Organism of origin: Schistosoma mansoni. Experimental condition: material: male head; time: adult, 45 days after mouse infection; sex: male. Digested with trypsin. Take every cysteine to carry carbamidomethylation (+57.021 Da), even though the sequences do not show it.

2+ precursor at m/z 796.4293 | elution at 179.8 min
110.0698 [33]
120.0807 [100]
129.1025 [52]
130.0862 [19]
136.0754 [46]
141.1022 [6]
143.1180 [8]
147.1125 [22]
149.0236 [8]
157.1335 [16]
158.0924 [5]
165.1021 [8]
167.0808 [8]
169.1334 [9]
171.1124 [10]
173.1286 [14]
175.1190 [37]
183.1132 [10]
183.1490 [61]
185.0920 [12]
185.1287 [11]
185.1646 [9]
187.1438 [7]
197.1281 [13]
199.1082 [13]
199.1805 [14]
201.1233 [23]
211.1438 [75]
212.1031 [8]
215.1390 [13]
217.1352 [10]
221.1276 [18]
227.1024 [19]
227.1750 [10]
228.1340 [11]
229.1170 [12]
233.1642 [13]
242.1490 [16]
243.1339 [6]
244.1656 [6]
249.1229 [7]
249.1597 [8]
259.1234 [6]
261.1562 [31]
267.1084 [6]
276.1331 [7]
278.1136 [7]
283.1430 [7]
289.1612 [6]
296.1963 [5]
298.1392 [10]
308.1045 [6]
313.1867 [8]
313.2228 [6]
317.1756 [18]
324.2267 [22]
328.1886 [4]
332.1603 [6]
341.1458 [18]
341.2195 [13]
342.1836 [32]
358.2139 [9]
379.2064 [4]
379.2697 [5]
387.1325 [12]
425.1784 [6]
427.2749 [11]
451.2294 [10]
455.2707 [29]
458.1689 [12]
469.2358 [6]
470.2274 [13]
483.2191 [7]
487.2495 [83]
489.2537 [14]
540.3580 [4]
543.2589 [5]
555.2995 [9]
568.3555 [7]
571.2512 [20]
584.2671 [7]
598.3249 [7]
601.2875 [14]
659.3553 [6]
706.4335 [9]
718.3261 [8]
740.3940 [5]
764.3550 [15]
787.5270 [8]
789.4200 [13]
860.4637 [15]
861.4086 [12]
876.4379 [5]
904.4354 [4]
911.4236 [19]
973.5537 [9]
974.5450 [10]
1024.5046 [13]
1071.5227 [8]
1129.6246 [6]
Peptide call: LPLMLLFYNPENK (confidence 0.99)
Mods: none | Monoisotopic mass: 1590.8480 Da | Error: -2.5 ppm | Intensity explained: 49% | Cleavages seen: 10 of 12 | Precursor neutral mass: 1590.844 Da
Labelled peaks:
120.08: immonium F
129.10: y_1-H2O
130.09: y_1-NH3
136.08: immonium Y
147.11: y_1
183.15: a_2
211.14: b_2
261.16: y_2
324.23: b_3
341.15: internal NPE
342.18: internal PLM
358.21: internal LML
425.18: internal FYN
427.27: a_4
455.27: b_4
469.24: y_4-H2O
470.23: y_4-NH3
487.25: y_4
540.36: a_5
568.36: b_5
584.27: y_5-NH3
601.29: y_5
764.36: y_6
911.42: y_7
973.55: b_8-H2O
1024.50: y_8